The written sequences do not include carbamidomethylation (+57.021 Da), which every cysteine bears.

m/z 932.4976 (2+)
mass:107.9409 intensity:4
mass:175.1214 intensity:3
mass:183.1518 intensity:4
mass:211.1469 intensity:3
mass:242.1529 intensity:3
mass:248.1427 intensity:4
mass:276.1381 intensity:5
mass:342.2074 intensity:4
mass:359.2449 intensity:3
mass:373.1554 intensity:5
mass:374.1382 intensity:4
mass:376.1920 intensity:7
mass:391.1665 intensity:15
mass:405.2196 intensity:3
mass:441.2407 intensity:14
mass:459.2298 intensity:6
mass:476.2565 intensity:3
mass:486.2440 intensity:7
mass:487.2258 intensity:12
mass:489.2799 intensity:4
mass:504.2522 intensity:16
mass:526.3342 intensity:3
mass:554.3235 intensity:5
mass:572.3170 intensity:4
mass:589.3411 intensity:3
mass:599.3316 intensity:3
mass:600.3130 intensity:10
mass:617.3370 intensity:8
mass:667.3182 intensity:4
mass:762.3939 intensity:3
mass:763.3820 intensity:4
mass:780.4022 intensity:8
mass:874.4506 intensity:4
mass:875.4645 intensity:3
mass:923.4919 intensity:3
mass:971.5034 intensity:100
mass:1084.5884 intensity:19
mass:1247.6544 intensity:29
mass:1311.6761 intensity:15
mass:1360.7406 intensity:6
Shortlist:
* QFDLIYLPGGGGSAEALR, 99%
Modifications: none; Elemental formula: C84H130N22O26; Theoretical neutral mass: 1862.9527 Da; Precursor mass error: +15.0 ppm; Bonds covered: 9 of 17; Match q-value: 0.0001; Observed mass: 1862.981 Da
Explained peaks: y11+ = 971.5034; y13+ = 1247.6544; y12+ = 1084.5884; b4+ = 504.2522; b3+ = 391.1665; b4-NH3+ = 487.2258; b5-NH3+ = 600.3130; b6+ = 780.4022; b5+ = 617.3370; b4-H2O+ = 486.2440; int. FDL = 376.1920; y14+ = 1360.7406; b3-H2O+ = 373.1554; b2+ = 276.1381; int. LP-CO = 183.1518; b3-NH3+ = 374.1382; y10+ = 874.4506; a2+ = 248.1427; int. DLI = 342.2074; b6-NH3+ = 763.3820; int. FDLI = 489.2799; a4+ = 476.2565; a5+ = 589.3411; b5-H2O+ = 599.3316; int. LP = 211.1469; y1+ = 175.1214; b6-H2O+ = 762.3939; y3+ = 359.2449; p-H2O++ = 923.4919

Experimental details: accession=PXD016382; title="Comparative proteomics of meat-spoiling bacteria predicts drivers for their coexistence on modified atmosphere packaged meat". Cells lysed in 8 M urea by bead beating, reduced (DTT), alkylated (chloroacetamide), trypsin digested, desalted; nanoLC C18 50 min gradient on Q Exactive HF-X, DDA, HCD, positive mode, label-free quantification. Enzyme: trypsin. Mass spectrometer Q Exactive HF-X, fragmentation HCD.